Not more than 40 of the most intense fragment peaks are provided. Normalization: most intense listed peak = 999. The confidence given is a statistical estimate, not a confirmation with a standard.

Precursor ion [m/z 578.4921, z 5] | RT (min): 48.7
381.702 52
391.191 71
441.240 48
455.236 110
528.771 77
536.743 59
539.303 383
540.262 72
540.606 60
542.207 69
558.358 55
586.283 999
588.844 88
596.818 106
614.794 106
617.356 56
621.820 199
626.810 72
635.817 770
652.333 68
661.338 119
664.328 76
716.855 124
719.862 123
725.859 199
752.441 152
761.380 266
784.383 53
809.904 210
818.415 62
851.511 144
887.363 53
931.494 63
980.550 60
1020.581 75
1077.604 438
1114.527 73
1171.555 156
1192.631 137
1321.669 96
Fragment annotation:
558.36 → y5
752.44 → y6 +H(cam)
851.51 → y7 +V
980.55 → y8 +E
1077.60 → y9 +P
539.30 → y9++
1192.63 → y10 +D
596.82 → y10++
1321.67 → y11 +E
661.34 → y11++
725.86 → y12++ +E
761.38 → y13++ +A
809.90 → y14++ +P
381.70 → b6++
455.24 → b7++ +F
528.77 → b8++ +F
1171.56 → b9 +D
586.28 → b9++
391.19 → b9+++
635.82 → b10++ +V
719.86 → b12++ +PA
784.38 → b13++ +E
652.33 → y11-H2O++
716.86 → y12-H2O++
626.81 → b10-H2O++
542.21 → int(PAEED)
First choice: RKPQDHFFDVPAEEDPEVH(cam)LGQLK [90%]
Mods: carbamidomethylation on H19
Theoretical neutral mass: 2887.4253 Da
Mass error: -0.4 ppm
Bond coverage: 14 of 23
Order not shown by the fragments: R1-H6, L20-K24

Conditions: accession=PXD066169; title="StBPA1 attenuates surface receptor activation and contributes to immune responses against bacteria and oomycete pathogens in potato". Taxonomy: Solanum tuberosum. Experimental condition: material: recombinant protein (GST-StBPA) in vitro kinase reaction; treatment: MBP-StBAK1 kinase domain. Enzymatic digestion was performed using trypsin. Instrument: Q Exactive.